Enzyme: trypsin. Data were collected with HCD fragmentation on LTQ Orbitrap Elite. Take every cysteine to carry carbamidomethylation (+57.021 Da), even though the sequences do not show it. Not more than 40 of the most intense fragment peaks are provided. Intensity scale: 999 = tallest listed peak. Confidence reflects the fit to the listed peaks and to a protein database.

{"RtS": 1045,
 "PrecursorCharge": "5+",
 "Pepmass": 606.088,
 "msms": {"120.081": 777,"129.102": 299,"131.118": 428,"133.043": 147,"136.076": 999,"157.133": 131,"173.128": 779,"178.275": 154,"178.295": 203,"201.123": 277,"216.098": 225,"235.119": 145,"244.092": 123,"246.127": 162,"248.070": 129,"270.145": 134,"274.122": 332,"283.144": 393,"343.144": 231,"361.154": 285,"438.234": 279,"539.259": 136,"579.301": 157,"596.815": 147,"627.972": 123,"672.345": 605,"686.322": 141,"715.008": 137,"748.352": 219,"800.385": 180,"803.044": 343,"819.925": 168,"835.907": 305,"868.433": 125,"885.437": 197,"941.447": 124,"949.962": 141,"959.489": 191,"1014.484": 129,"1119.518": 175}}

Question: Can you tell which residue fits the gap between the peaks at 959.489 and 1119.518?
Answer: The difference is 160.029, which corresponds to cysteine (C) with carbamidomethylation, residue mass 160.031.

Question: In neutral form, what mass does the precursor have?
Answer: The expression (m/z − 1.00728) × 5 evaluates to 3025.404 Da.

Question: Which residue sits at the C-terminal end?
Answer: Lysine, K.

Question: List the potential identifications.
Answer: {"LCSLFYTNEEVAKNTHCSSLPHYQK": 0.99}

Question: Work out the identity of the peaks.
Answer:
imm(F)	120.08
y1-H2O	129.10
imm(C(cam))	133.04
imm(Y)	136.08
internal SL-CO	173.13
internal SL	201.12
internal TN	216.10
internal PH	235.12
internal NE	244.09
a2	246.13
internal CS	248.07
b2	274.12
b3-H2O	343.14
b3	361.15
y3	438.23
y5	672.35
y19^3	748.35
y13^2	800.39
y14^2	835.91
y15^2	885.44
y16-NH3^2	941.45
y16^2	949.96
y8	959.49
y17^2	1014.48
y9	1119.52

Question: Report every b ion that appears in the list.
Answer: b2 and b3.